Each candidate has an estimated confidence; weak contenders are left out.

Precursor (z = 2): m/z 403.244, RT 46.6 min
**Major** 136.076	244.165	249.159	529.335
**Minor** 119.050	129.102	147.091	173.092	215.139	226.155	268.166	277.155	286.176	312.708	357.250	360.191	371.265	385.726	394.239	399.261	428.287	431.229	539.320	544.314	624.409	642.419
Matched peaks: {"244.165": "y2+ +PK", "357.250": "y3+ +I", "428.287": "y4+ +A", "529.335": "y5+ +T", "642.419": "y6+ +L", "277.155": "b2+ +YL", "129.102": "y1-H2O+", "226.155": "y2-H2O+", "624.409": "y6-H2O+", "312.708": "y6-H2O++", "360.191": "b3-H2O+", "431.229": "b4-H2O+", "544.314": "b5-H2O+", "249.159": "a2+", "394.239": "parent-H2O++", "173.092": "int(TA)", "215.139": "int(LT)", "268.166": "int(LTA-H2O)", "286.176": "int(LTA)", "399.261": "int(LTAI)", "136.076": "imm Y"}
Sequence: YLTAIPK (confidence 99%)
Modifications: none; Elemental formula: C39H64N8O10; Explained intensity: 97%; Backbone bonds with an ion: 5 of 6; Neutral mass: 804.473 Da; Order taken from the database: P6-K7

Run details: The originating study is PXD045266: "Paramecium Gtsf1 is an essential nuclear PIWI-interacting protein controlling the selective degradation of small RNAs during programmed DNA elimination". The sample is from Paramecium triaurelia. Sample conditions: strain: 51; material: whole cells; time: about 1.5 h before onset of autogamy; extract: anti-FLAG immunoprecipitation. Protein digestion was performed with trypsin. For these measurements the instrument was LTQ Orbitrap Elite.